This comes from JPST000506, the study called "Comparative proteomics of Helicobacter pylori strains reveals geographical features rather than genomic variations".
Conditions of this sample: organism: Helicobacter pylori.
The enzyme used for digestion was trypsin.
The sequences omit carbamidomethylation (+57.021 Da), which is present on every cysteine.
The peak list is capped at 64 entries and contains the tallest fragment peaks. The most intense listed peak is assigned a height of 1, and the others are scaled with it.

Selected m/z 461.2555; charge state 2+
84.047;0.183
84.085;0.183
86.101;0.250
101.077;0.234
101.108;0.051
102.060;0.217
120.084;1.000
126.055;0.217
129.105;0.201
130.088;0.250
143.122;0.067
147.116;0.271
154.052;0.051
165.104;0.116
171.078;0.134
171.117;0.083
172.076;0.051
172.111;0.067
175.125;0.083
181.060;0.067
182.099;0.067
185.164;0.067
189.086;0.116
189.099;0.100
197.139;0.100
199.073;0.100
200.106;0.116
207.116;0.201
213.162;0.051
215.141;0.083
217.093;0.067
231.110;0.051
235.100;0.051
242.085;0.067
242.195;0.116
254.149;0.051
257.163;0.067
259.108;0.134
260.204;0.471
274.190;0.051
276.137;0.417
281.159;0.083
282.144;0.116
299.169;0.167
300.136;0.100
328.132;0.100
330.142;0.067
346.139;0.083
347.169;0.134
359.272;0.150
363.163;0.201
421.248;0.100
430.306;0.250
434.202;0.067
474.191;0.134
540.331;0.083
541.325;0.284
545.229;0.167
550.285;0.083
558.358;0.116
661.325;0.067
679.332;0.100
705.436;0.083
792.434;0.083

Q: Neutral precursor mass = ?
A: Evaluating 2 × (m/z − 1.00728) gives 920.496 Da.

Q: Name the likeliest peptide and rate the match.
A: ESFQAVLK - confident, 99%

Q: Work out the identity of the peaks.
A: 84.05 imm. E-18; 101.11 imm. K; 102.06 a(1); 120.08 imm. F; 129.11 y(1)-18; 130.09 y(1)-17; 147.12 y(1); 189.09 a(2); 199.07 b(2)-18; 217.09 b(2); 260.20 y(2); 299.17 internal QAV; 346.14 b(3)-18; 347.17 internal FQA; 359.27 y(3); 363.16 internal SFQ; 430.31 y(4); 434.20 internal SFQA; 474.19 b(4)-18; 541.33 y(5)-17; 545.23 b(5)-18; 558.36 y(5); 705.44 y(6); 792.43 y(7)

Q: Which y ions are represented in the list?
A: y1, y2, y3, y4, y5, y6 and y7.